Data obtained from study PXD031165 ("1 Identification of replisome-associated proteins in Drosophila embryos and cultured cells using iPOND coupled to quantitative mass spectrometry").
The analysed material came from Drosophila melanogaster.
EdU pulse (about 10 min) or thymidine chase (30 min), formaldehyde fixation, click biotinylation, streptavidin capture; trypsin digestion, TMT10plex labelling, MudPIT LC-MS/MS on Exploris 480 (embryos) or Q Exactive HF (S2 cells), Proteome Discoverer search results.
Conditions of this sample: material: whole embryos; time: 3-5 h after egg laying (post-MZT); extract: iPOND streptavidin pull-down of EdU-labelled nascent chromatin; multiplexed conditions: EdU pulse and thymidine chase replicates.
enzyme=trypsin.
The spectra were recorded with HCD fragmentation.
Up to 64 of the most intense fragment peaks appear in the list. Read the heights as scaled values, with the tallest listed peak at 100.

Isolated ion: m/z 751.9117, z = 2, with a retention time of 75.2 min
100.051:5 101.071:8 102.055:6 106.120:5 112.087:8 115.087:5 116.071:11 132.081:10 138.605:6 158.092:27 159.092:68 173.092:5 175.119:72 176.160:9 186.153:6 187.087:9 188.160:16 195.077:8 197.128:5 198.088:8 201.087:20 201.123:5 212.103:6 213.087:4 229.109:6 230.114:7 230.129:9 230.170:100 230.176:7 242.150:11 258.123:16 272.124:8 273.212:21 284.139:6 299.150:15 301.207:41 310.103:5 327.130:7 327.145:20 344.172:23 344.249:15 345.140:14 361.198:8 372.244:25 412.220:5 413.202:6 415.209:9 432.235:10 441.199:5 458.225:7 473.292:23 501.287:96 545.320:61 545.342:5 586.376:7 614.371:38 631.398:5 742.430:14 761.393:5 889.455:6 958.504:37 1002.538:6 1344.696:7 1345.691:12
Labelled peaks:
  175.119 y_1 +R
  361.198 y_2 +W
  432.235 y_3 +A
  545.320 y_4 +I
  761.393 y_6 +TD
  889.455 y_7 +Q
  1002.538 y_8 +I
  301.207 b_1 +[+229.1629]-A
  372.244 b_2 +A
  501.287 b_3 +E
  614.371 b_4 +I
  742.430 b_5 +Q
  958.504 b_7 +TD
  158.092 y_1-NH3
  344.172 y_2-NH3
  415.209 y_3-NH3
  273.212 a_1
  344.249 a_2
  473.292 a_3
  586.376 a_4
  173.092 int AE-CO
  201.087 int AE
  212.103 int QT-H2O
  230.114 int QT
  230.129 int AW-CO
  242.150 int IQ
  258.123 int AW
  327.130 int QTD-H2O
  345.140 int QTD
  458.225 int IQTD
  101.071 imm(Q)
  102.055 imm(E)
  112.087 imm(R-NH3)
  159.092 imm(W)
  230.170 cleaved tag
Best hit: [+229.1629]-AAEIQTDIAWR
Estimated confidence: near certain, 99%
Modifications: a TMT 6/10/11-plex tag on the N-terminus | Bonds covered: 9 of 10 | Species: Drosophila melanogaster | Neutral mass: 1501.809 Da | Residues the ladder does not order: T6-D7